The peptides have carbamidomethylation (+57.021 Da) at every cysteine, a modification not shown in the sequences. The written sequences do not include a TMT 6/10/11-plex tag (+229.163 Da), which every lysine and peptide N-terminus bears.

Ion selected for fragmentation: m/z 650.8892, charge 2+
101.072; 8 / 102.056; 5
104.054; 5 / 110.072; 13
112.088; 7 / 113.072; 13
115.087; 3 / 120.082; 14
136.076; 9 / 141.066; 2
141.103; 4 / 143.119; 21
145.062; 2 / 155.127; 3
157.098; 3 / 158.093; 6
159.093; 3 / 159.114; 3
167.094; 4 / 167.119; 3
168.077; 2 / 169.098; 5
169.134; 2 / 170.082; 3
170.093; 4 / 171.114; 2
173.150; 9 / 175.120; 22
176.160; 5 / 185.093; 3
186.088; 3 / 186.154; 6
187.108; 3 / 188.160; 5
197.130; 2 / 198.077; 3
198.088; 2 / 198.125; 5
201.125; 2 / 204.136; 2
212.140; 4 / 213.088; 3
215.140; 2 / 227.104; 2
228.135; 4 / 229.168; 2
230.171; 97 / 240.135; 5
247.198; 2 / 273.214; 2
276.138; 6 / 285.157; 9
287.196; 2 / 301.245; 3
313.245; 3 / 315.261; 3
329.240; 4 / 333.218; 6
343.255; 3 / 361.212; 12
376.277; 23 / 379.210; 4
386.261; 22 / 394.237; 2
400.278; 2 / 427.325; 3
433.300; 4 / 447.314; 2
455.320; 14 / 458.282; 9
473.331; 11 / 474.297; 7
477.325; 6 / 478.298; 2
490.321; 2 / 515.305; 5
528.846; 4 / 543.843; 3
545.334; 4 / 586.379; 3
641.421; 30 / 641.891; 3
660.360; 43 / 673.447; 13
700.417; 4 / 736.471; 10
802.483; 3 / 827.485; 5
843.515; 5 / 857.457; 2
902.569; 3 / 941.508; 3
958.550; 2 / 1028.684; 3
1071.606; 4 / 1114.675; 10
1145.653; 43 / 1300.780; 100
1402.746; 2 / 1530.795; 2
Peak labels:
187.108	y2
641.421	y4
827.485	y6
361.212	b1
474.297	b2
545.334	b3
660.360	b4
1114.675	b6
169.098	y2-H2O
333.218	a1
641.891	prec-H2O++
1300.780	prec
104.054	Imm-M
230.171	tag ion
Proposed peptides: {"MLADPKPA": "high"}
Modifications: only the fixed ones
Formula: C53[13C]8H103N11[15N]2O15S
Monoisotopic mass: 1299.7626 Da
Intensity explained: 40%
Measured neutral mass: 1299.764 Da
Order not fixed by the main ion series: P5-K6, P7-A8

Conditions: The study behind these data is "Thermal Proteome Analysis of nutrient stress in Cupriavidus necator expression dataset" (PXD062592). Source species: Cupriavidus necator H16. The proteins had been digested by trypsin. Data acquired on Q Exactive. Fragment peaks have been charge-reduced to 1+ wherever their charge could be determined.